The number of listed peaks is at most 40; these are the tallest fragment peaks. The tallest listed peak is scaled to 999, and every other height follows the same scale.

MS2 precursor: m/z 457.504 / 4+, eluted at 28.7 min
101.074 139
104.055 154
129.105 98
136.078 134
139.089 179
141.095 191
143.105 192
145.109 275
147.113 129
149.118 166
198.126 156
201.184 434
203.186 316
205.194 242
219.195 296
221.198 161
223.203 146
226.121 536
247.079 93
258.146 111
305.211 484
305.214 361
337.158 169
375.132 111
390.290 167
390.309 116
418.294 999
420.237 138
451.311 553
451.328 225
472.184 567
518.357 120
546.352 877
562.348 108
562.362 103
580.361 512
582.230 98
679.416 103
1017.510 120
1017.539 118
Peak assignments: 451.31 (y1), 580.36 (y2), 679.42 (y3), 418.29 (b1), 546.35 (b2), 1017.54 (b6), 562.35 (y2-H2O), 390.31 (a1), 518.36 (a2), 375.13 (internal-QMD), 472.18 (internal-PQMD), 104.06 (imm M), 305.21 (whole tag)
Hits:
  (itraq8)-IQPQMDMVEK(itraq8)	0.99
Modifications: an iTRAQ 8-plex tag on the N-terminus and an iTRAQ 8-plex tag on K10
Elemental formula: C65[13C]14H135N19[15N]2O23S2
Bond coverage: 6 of 9
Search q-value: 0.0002
Source protein: protein-ribulosamine 3-kinase (FN3KRP, A0ABI7WIG1)
Protein's organism: Felis catus
Precursor neutral mass: 1825.987 Da

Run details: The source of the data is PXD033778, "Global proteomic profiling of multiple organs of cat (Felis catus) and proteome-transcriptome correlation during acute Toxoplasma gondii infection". This one is from Felis catus. Sample details: time: 7 days post-infection. Protease: trypsin. Acquired on TripleTOF 5600.